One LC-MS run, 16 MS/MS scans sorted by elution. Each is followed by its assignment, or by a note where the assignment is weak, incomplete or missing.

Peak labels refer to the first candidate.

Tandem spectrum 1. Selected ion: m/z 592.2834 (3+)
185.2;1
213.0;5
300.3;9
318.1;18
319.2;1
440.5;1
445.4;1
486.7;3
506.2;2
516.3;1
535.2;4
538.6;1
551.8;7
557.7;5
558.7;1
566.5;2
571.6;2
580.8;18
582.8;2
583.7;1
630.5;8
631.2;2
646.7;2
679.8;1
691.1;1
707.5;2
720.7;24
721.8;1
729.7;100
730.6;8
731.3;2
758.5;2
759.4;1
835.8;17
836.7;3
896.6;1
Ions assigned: y3-H2O (300.3) | y3 (318.1) | b13+++ (486.7) | b11++ (630.5) | b13-H2O++ (720.7) | b13++ (729.7) | y14-H2O++ (758.5) | b15++ (835.8)
Suggested sequence: IQHSITAQDHQPTPDS
Conf.: more likely than not

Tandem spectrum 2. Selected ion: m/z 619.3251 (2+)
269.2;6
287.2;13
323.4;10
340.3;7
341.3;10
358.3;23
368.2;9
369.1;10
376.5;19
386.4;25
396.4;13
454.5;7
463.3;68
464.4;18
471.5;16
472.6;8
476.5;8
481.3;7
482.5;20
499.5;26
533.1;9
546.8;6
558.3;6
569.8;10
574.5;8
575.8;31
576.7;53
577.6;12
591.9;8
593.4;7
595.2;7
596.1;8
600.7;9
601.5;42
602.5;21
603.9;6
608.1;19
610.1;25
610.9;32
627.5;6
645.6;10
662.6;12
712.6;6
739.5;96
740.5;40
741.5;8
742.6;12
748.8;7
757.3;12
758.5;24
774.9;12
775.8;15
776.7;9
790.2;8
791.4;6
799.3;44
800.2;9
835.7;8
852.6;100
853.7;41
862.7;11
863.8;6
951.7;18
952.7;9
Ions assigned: b3-H2O (269.2) | b3 (287.2) | a4 or y3-H2O (358.3) | b4-H2O (368.2) | y3 (376.5) | b4 (386.4) | y4 (463.3) | y4 M+1 (464.4) | y8++ (476.5) | b5-H2O (481.3) | b5 (499.5) | y5 (576.7) | y5 M+1 (577.6) | b6 (662.6) | y6 (739.5) | y6 M+1 (740.5) | b7-NH3 (758.5) | y7 (852.6) | y7 M+1 (853.7) | b8 (862.7) | b8 M+1 (863.8) | y8 (951.7) | y8 M+1 (952.7)
Suggested sequence: GN[+0.9840]NVLYISTQK
Conf.: highly likely
Runners-up: GNN[+0.9840]VLYISTQK, less likely
Localization is not certain.

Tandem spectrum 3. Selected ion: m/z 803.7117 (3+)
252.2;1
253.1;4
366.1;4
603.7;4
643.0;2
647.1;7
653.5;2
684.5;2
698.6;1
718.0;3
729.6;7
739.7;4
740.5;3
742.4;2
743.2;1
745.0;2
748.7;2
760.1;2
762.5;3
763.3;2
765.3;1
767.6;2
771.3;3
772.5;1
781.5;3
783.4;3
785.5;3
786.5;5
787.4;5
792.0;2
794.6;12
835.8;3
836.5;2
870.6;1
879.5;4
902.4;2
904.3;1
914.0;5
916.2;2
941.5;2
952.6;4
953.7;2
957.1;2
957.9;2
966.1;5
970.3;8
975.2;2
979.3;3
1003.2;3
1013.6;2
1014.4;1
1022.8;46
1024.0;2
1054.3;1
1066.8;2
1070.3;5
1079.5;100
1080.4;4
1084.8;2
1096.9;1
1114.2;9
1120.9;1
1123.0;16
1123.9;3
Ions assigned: y2 (253.1) | y3 (366.1) | b13++ (729.6) | b15++ (835.8) | b8 (879.5) | y16++ (916.2) | y8 (952.6) | y8 M+1 (953.7) | b17++ (966.1) | b18++ (1022.8) | b19++ (1079.5) | b20++ (1123.0)
Suggested sequence: IQHSITAQDHQPTPDSC[+71.0371]IISM[+15.9949]
Conf.: almost certain

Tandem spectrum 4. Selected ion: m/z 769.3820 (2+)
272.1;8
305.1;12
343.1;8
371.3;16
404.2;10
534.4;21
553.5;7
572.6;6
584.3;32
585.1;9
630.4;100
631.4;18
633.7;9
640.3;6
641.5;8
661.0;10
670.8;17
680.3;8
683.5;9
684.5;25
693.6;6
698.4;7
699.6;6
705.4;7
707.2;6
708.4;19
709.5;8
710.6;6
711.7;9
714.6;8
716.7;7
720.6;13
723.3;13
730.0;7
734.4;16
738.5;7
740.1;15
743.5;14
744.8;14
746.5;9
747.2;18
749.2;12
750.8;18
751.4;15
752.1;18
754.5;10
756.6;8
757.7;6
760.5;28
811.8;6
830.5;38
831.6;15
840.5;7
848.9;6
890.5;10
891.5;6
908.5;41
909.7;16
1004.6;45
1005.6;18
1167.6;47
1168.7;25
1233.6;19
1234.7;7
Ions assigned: b3 (272.1) | b4 (371.3) | y4 (404.2) | b5 (534.4) | y10++ (584.3) | y6 (630.4) | y6 M+1 (631.4) | a6 (680.3) | y12++ (683.5) | b6 (708.4) | b6 M+1 (709.5) | y7 (743.5) | prec-H2O++ (760.5) | y8 (830.5) | y8 M+1 (831.6) | b8-H2O (890.5) | b8 (908.5) | y9 (1004.6) | y10 (1167.6) | y10 M+1 (1168.7) | b11 (1233.6) | b11 M+1 (1234.7)
Suggested sequence: GDVVYC[+71.0371]SLPEVGTK
Conf.: almost certain

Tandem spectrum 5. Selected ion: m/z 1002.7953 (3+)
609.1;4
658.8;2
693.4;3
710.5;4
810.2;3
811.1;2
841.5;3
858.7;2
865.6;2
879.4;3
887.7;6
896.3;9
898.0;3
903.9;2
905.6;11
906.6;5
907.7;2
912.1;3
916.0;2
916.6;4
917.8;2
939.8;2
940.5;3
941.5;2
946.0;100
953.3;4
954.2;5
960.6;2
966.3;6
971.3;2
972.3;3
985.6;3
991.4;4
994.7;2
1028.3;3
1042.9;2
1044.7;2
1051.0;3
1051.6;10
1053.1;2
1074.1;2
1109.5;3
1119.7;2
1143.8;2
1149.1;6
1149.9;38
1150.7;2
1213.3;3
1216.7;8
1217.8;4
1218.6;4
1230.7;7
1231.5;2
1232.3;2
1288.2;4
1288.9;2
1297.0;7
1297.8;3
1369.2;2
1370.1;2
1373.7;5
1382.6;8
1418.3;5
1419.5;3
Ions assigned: b6-NH3 (693.4) | b6 (710.5) | b16++ (896.3) | y8 (905.6) | b9-H2O (985.6) | y10 (1119.7) | y11 (1216.7) | y11 M+1 (1217.8) | y24++ (1369.2)
Suggested sequence: ATPYNYPVPVRDDGNMPDVPSHPQDPQ
Conf.: highly likely

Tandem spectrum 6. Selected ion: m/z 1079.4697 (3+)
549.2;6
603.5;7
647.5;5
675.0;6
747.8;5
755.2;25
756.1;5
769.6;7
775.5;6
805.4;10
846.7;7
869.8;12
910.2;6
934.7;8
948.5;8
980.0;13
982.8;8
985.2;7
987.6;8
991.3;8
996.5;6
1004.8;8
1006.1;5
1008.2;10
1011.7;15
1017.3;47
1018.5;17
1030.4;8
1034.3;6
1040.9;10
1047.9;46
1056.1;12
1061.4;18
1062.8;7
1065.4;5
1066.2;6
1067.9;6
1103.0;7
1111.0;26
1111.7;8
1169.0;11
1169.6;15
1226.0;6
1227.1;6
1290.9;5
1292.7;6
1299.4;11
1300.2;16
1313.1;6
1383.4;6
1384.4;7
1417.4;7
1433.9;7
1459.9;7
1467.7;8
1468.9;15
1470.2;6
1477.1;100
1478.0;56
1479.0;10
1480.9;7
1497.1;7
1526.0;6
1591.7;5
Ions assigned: y10++ (603.5) | y6 (775.5) | y13++ or b13-H2O++ (805.4) | y14++ (869.8) | y25+++ (1017.3) | y17++ (1056.1) | y18-H2O++ (1111.0) | y19++ (1169.6) | y20++ (1226.0) | y21++ (1299.4) | y24++ (1477.1) | y13-H2O (1591.7)
Suggested sequence: WPPEEFLVQEDEQDN[+0.9840]C[+71.0371]EETAKENKEQ
Conf.: about even
Runners-up: WPPEEFLVQEDEQDNC[+71.0371]EETAKEN[+0.9840]KEQ, less likely
Localization is not certain.

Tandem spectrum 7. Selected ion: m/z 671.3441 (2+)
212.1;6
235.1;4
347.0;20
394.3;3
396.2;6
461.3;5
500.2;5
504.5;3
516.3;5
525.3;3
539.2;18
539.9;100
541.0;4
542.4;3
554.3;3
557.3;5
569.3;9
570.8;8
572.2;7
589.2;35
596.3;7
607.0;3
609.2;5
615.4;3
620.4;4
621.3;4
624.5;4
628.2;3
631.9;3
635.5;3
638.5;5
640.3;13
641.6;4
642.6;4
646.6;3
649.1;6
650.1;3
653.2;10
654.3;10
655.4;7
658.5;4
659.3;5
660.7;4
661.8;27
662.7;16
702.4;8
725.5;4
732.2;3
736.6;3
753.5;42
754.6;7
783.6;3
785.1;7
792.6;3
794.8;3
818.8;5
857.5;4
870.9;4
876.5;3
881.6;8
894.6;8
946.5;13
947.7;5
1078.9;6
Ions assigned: b4 (396.2) | y4 (461.3) | y5-NH3 (572.2) | y5 (589.2) | b6 (640.3) | y6 (702.4) | a7 (725.5) | b7 (753.5) | b7 M+1 (754.6) | b8 (881.6) | y8 (946.5)
Suggested sequence: AIPNPFIQQQDA
Conf.: more likely than not

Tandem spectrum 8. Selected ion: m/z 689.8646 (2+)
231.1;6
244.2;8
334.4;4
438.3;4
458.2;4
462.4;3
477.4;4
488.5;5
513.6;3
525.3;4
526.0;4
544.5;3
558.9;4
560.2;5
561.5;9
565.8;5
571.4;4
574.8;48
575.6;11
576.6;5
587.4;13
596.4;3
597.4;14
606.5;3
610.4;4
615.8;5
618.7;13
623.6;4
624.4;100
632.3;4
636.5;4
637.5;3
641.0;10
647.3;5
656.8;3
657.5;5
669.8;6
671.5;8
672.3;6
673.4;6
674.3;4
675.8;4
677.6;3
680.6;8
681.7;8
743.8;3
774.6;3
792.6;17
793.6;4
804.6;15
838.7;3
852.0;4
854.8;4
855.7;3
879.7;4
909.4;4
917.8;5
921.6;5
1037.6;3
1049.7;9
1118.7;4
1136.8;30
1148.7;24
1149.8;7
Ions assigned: y2 (231.1) | b3 (334.4) | y5 (587.4) | b6 (636.5) | b8-H2O (774.6) | b8 (792.6) | b8 M+1 (793.6) | b9 (921.6) | b10 (1049.7) | b11 (1148.7) | b11 M+1 (1149.8)
Suggested sequence: VFSSSQGVEQVVL
Conf.: almost certain

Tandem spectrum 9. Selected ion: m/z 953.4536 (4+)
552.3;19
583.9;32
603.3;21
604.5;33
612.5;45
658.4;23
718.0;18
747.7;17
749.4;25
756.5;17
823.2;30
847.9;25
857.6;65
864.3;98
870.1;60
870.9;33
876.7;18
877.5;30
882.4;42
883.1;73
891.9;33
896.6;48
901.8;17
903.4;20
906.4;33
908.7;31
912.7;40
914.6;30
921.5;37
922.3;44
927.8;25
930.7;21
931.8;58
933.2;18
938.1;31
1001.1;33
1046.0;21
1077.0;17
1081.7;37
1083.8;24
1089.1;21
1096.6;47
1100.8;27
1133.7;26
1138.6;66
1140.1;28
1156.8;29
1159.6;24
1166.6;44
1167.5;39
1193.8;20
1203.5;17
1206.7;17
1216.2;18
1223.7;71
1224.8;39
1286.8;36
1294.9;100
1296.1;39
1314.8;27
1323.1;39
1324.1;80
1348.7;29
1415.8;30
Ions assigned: nothing assigned
Suggested sequence: no peptide assigned

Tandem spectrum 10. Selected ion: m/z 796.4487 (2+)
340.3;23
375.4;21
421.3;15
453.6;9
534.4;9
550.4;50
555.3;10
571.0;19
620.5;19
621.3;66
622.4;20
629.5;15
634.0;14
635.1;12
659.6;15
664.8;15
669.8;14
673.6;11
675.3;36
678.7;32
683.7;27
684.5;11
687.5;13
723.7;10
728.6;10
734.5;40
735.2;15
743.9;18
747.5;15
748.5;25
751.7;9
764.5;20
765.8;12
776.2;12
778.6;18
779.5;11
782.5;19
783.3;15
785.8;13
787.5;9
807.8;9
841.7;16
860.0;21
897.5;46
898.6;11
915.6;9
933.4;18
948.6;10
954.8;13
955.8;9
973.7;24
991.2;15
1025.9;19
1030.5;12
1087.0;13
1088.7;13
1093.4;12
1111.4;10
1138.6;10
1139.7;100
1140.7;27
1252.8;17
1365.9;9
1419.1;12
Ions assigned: b3 (340.3) | y3 (421.3) | y4 (550.4) | y5 (621.3) | y5 M+1 (622.4) | y11++ (683.7) | y6 (734.5) | prec-H2O++ (787.5) | y7 (897.5) | y7 M+1 (898.6) | y9 (1139.7) | y9 M+1 (1140.7) | y10 (1252.8) | y11 (1365.9)
Suggested sequence: IILINQYIAEM[+15.9949]VR
Conf.: almost certain

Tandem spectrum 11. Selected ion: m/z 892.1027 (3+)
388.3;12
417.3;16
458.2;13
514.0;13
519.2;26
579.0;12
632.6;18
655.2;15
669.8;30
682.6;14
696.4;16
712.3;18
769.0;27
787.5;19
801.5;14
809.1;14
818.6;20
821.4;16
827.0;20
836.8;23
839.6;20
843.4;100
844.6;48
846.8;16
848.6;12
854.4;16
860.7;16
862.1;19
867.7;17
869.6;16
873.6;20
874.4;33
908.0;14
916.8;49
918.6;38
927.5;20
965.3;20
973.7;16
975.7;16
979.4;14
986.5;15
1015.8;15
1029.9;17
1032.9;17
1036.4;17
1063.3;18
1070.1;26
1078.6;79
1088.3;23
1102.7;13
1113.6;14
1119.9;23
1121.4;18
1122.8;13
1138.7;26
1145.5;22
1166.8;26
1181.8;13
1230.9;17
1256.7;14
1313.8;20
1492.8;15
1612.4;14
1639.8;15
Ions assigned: y3 (388.3) | b4 (417.3) | y4 (519.2) | y5 (632.6) | b7-H2O (712.3) | y13++ or b14-H2O++ (769.0) | y14++ (818.6) | b15++ (821.4) | b8 (843.4) | y16++ (916.8) | y8 (918.6) | b17-H2O++ (927.5) | b18++ (965.3) | b20++ (1078.6) | y10-H2O (1102.7) | b11 (1138.7) | y22++ (1230.9)
Suggested sequence: LTSDPTDIPVVC[+71.0371]LESDN[+0.9840]GNIMIQK
Conf.: more likely than not
Runners-up: LTSDPTDIPVVC[+71.0371]LESDNGN[+0.9840]IMIQK, less likely
Localization is not certain.

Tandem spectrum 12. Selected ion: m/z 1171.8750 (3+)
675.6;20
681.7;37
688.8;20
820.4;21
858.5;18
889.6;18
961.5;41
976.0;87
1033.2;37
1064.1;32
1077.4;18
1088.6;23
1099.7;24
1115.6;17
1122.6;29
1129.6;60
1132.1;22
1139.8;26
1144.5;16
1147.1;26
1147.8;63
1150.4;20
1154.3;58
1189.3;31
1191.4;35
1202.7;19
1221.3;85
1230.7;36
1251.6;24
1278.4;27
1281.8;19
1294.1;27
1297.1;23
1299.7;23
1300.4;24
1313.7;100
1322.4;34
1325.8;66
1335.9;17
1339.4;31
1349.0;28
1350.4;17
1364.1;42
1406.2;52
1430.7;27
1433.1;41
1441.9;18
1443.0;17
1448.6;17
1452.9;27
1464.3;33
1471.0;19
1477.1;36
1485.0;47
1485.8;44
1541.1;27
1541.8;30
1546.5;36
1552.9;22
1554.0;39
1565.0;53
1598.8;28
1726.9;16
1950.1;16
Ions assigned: y11++ (681.7) | b10 (889.6) | b19++ or y25+++ (961.5) | y17++ (1033.2) | y19++ (1147.1) | b26++ (1349.0) | b15 (1448.6) | b28++ (1477.1) | y26++ (1485.0) | b29++ (1541.8) | y16 (1950.1)
Suggested sequence: GAESAESADAAIM[+15.9949]NNDPNFTETIDESKKEWLI isolated at M+1
Conf.: less likely
Runners-up: GAESAESADAAIM[+15.9949]NNDPN[+0.9840]FTETIDESKKEWLI, less likely
A deamidated peptide is hard to tell from a heavier isotope of the unmodified one.

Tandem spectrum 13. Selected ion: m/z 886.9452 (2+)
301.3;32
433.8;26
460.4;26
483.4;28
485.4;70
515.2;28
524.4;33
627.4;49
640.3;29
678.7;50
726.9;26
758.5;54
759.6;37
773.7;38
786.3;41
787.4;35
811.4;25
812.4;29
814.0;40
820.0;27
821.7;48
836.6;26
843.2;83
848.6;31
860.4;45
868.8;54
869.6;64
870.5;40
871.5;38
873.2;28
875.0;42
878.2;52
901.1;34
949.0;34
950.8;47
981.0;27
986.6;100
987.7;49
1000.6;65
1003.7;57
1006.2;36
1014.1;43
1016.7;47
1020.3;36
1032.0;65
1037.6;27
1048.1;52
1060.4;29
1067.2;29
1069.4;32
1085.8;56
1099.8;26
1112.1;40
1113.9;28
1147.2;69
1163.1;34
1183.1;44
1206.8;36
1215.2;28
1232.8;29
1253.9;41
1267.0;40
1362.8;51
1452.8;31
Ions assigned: y4 (485.4) | b5-NH3 (524.4) | y7 (758.5) | prec-H2O++ (878.2) | y9 (986.6) | y9 M+1 (987.7) | y10 (1085.8) | b10-NH3 (1099.8) | y11 (1232.8)
Suggested sequence: QGLLEFVDITATNHTN
Conf.: more likely than not

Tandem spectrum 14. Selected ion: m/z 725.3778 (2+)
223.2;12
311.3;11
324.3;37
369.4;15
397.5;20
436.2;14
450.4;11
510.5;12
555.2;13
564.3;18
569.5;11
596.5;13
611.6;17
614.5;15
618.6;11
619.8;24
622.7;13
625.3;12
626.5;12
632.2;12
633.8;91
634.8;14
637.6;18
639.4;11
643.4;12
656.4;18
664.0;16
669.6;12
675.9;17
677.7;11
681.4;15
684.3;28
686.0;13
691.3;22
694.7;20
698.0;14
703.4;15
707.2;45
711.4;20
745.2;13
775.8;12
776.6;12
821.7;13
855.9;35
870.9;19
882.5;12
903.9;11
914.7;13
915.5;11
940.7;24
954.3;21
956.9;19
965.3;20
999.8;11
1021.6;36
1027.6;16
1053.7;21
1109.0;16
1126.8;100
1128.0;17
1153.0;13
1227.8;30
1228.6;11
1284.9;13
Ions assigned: y2 (223.2) | y3 (324.3) | a4 (369.4) | b4 (397.5) | b5 (510.5) | y6 (639.4) | b10 (1027.6) | y10 (1053.7) | b11 (1126.8) | b11 M+1 (1128.0) | b12 (1227.8) | b12 M+1 (1228.6) | b13 (1284.9)
Suggested sequence: LIAVIGDEDTVTGF
Conf.: almost certain

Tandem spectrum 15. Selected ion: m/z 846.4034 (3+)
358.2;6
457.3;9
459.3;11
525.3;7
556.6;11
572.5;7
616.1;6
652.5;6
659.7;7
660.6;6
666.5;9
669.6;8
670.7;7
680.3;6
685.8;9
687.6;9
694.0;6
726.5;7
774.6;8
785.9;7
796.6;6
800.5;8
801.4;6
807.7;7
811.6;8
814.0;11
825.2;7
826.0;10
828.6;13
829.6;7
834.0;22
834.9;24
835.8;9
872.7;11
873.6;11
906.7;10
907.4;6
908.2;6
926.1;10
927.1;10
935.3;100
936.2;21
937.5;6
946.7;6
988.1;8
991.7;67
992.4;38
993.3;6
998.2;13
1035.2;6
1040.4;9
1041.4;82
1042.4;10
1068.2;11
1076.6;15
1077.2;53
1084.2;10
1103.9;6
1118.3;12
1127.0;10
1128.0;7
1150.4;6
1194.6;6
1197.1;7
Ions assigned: a4 (358.2) | b5 (457.3) | y4 (459.3) | y5 (572.5) | y6 (687.6) | b8 (726.5) | y14++ (774.6) | y7 (800.5) | b16++ (834.0) | y16++ (906.7) | b18++ or y17-H2O++ (926.1) | y17++ (935.3) | y18++ (991.7) | y19++ (1041.4) | y20++ (1076.6)
Suggested sequence: GDNVAVIGEIDEETDSALDLGNIR + a sodium ion in place of a proton (+21.982 Da) (site open)
Conf.: about even

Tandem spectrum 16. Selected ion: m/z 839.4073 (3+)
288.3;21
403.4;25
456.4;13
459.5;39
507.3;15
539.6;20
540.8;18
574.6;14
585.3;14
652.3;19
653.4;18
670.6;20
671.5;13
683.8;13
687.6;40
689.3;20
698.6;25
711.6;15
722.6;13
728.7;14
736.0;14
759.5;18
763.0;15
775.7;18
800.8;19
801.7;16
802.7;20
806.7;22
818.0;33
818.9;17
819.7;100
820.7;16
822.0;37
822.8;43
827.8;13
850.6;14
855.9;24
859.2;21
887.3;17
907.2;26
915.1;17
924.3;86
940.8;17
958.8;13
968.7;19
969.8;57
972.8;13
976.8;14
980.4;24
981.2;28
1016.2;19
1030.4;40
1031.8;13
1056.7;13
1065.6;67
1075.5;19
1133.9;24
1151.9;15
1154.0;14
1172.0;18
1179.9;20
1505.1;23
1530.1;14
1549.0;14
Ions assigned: y2 or b3 (288.3) | y4 (459.5) | b7 (670.6) | y6 (687.6) | b14++ (722.6) | y7 (800.8) | y15-H2O++ (822.0) | b17++ (859.2) | y17++ (924.3) | y9 (958.8) | b10 (969.8) | y19++ (1030.4) | y20++ (1065.6) | b23++ (1172.0)
Suggested sequence: GDN[+0.9840]VAVIGEIDEETDSALDLGNIR
Conf.: more likely than not
Runners-up: GDNVAVIGEIDEETDSALDLGNIR isolated at M+1, less likely
A deamidated peptide is hard to tell from a heavier isotope of the unmodified one.

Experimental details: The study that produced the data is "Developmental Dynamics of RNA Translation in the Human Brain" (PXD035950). The biological material was derived from Homo sapiens. The sample: material: neurons. The digestion used trypsin. The fragmentation method was CID, and the measurements were made on LTQ Orbitrap Velos. Fragments were measured at unit resolution, so match them within 0.5 m/z.